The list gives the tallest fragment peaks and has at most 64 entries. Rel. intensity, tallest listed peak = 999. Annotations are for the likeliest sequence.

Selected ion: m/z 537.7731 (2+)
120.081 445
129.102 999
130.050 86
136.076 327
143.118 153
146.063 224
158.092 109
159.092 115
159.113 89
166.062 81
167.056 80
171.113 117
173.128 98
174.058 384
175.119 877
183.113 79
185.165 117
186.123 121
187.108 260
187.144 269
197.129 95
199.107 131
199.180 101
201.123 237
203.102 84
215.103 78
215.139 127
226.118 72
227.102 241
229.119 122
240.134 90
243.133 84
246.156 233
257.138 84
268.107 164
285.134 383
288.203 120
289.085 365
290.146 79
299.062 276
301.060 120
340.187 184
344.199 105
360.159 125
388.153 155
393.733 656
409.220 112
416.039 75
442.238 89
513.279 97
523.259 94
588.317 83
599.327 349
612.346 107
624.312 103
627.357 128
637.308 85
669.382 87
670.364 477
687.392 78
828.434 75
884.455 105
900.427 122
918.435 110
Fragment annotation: {"a_1": 146.063, "y_1-NH3": 158.092, "b_1": 174.058, "y_1": 175.119, "b_2": 289.085, "y_2": 290.146, "y_6^2+": 344.199, "a_3": 360.159, "b_3": 388.153, "y_7^2+": 393.733, "y_8-H2O^2+": 442.238, "y_5-NH3": 599.327, "y_6-H2O": 669.382, "y_6-NH3": 670.364, "y_6": 687.392, "y_8-NH3": 884.455, "b_8": 900.427}
Possible peptides: {"(+42.01)-MDVAGLRDR": "99%"}
Chemical formula: C43H75N15O15S | Monoisotopic mass: 1073.5288 Da | Share of listed intensity explained: 37% | Cleavages seen: 5 of 8 | Precursor neutral mass: 1073.532 Da | Order not shown by the fragments: A4-R7

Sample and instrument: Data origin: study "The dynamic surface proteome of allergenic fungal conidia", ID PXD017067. Conditions of this sample: organism: Alternaria alternata; material: resting conidia. Proteins were digested with trypsin. These spectra were measured on Q Exactive.